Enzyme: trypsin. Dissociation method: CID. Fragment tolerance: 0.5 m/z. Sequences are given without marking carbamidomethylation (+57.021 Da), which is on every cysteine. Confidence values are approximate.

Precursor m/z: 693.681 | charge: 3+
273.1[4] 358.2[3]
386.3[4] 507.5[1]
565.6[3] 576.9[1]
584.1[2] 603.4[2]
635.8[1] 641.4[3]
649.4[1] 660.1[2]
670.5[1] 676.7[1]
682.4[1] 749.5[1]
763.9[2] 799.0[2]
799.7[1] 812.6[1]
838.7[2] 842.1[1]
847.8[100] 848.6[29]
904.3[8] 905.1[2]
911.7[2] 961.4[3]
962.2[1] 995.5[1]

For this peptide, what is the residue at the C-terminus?
Arginine, written R.

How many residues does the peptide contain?
Its length is 19 residues.

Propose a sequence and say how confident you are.
TGNLPADEDFKAAIEGFKR
Confidence: 99%

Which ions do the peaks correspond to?
273.1 -> b3; 358.2 -> a4; 386.3 -> b4; 565.6 -> y15 3+; 838.7 -> y15-H2O 2+; 847.8 -> y15 2+; 904.3 -> y16 2+; 961.4 -> y17 2+